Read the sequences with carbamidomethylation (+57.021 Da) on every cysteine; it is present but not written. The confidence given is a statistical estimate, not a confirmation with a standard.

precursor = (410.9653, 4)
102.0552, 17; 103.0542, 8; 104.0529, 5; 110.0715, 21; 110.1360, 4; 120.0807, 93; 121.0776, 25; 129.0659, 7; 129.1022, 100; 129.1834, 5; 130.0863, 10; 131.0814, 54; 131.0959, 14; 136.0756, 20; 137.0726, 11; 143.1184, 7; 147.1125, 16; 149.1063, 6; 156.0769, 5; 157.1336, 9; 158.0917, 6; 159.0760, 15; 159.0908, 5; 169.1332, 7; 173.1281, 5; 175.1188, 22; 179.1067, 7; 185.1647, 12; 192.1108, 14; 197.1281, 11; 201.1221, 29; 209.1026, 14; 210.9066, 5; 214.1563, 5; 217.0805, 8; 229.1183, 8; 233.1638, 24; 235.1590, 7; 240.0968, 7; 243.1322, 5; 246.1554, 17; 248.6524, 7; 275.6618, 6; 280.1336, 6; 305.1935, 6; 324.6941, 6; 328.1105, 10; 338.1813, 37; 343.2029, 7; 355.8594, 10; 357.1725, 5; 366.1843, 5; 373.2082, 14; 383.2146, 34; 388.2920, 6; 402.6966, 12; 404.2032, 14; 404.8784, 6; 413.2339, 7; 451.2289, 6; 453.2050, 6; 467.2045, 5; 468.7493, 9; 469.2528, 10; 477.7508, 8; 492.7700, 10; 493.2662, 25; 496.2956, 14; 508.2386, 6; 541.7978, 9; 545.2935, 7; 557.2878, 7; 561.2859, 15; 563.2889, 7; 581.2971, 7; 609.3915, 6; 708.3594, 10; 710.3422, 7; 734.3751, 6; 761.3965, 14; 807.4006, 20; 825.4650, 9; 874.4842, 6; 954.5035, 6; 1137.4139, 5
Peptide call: SALGTHAPVPEKDYR 99%
Elemental formula: C72H113N21O23
Error: +0.2 ppm
Interpreted peaks:
131.0814: a2
338.1813: y2
493.2662: y8-H2O++
175.1188: y1
110.0715: H immonium
807.4006: y6
136.0756: Y immonium
102.0552: E immonium
159.0760: b2
404.2032: y6++
581.2971: y4
563.2889: y4-H2O
710.3422: y5
158.0917: y1-NH3
453.2050: y3
Likely co-fragmented peptide: FKESELIHAR [z=3] - y2 246.1554, y3 383.2146, y4 496.2956, b6 734.3751, y8 954.5035

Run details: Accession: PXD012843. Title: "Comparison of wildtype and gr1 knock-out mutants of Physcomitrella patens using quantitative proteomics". Sample origin: Physcomitrium patens. The study asks how loss of the plastid/mitochondrial glutathione reductase GR1 affects the moss proteome and redox balance. Wild-type background (redox sensor line) and gr1 knockout protonema were metabolically labelled with 15N and mixed, under low light or after 1 h of high light, with one label swap per light condition. Sample conditions: material: protonema; treatment: high light; time: 1 h; mixed genotypes: wild type background (plastid roGFP2 sensor line) and gr1 knockout. The digestion used trypsin. Which instrument and fragmentation? Q Exactive and HCD.